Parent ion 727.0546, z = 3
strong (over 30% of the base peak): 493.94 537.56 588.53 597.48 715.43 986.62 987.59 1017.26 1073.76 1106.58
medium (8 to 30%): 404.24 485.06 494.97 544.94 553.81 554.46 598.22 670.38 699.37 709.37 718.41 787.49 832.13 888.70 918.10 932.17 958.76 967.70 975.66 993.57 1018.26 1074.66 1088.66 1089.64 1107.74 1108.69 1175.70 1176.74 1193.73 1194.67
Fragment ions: 404.24 -> y4; 588.53 -> y6 +AI; 986.62 -> y10; 493.94 -> y10++; 1073.76 -> y11 +S; 537.56 -> y11++; 918.10 -> y18++; 993.57 -> b10; 1106.58 -> b11 +L; 553.81 -> b11++; 1193.73 -> b12 +S; 597.48 -> b12++; 832.13 -> b17++; 888.70 -> b18++ +I; 932.17 -> b19++ +S; 1017.26 -> b21++ +AV; 699.37 -> b8-H2O; 975.66 -> b10-H2O; 1088.66 -> b11-H2O; 544.94 -> b11-H2O++; 1175.70 -> b12-H2O; 787.49 -> b16-H2O++; 958.76 -> b20-H2O++ or y19-H2O++; 967.70 -> y19++ or b20++; 987.59 -> y10 13C; 1074.66 -> y11 13C; 1089.64 -> b11-H2O 13C; 1107.74 -> b11 13C; 1194.67 -> b12 13C
Best hit: SGTVSADVYLLSPETAAISAVK (confidence 0.90)
Precursor error: -0.0 ppm
Share of listed intensity explained: 82%
Backbone bonds with an ion: 9 of 21
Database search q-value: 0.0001
Neutral mass: 2178.142 Da
Residues the ladder does not order: S1-V4, S5-L10, P13-A16, A20-V21

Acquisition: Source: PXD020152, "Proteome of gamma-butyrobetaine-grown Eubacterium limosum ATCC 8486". The origin of the sample is Eubacterium limosum. Conditions of this sample: strain: ATCC 8486; genome: CP019962.1; material: cells; treatment: gamma-butyrobetaine as growth substrate; dose: 50 mM; medium: defined anaerobic low salt medium. Cleavage enzyme: trypsin. Which instrument? Orbitrap Fusion. Low-resolution MS/MS; allow 0.5 m/z on fragment masses.